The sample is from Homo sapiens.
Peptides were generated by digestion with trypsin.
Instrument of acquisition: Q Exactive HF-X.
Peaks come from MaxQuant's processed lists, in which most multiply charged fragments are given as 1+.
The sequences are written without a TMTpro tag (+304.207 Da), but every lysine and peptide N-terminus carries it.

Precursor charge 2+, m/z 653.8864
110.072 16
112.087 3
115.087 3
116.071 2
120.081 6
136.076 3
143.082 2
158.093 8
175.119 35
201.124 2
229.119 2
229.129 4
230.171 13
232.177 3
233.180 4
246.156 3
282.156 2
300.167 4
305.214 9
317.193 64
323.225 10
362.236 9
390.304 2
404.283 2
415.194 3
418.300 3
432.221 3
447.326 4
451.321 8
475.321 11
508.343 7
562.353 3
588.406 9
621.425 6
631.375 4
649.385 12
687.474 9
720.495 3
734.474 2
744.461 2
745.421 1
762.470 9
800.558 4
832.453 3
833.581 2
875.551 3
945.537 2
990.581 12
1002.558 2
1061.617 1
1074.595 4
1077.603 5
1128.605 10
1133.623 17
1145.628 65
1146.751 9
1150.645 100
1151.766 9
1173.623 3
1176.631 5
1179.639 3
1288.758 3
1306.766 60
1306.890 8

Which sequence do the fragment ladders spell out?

A precursor at m/z 653.8864 with charge 2+ means a neutral mass of 1305.758 Da.

y ions: C-terminus first, starting mass water plus a proton (19.018):
y1 175.119: +156.101 = R
y2 246.156: +71.037 = A
y3 317.193: +71.037 = A
y4 432.221: +115.028 = D
y? 745.421: +313.200 = a gap of unknown composition
y? 832.453: +87.032 = S
y? 945.537: +113.084 = L/I
Subtracting the last y ion from MH+: 361.23 = G with the terminal +304.21

Start at 1.007 (a proton) and follow the b series from the N-terminus:
b1 362.236: +361.229 = G with the terminal +304.21
b2 475.321: +113.085 = L/I
b3 562.353: +87.032 = S
b4 649.385: +87.032 = S
b5 762.470: +113.085 = L/I
b6 875.551: +113.081 = L/I
b7 990.581: +115.030 = D
b8 1061.617: +71.036 = A
The last b ion falls 227.14 short of MH+ minus water, which corresponds to a gap, perhaps A + R, or L/I + N, or Q + V

GLSSILDAAR matches; calculated mass 1305.758 Da. The ladders do not distinguish L from I.

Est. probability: 99%
Fragment ions:
mz,ion
112.087,imm. R-NH3
158.093,y1-NH3
175.119,y1
229.129,y2-NH3
246.156,y2
300.167,y3-NH3
305.214,whole tag
317.193,y3
362.236,b1
415.194,y4-NH3
432.221,y4
447.326,a2
475.321,b2
562.353,b3
631.375,b4-H2O
649.385,b4
734.474,a5
744.461,b5-H2O
745.421,y7
762.470,b5
832.453,y8
875.551,b6
945.537,y9
990.581,b7
1061.617,b8
1306.766,precursor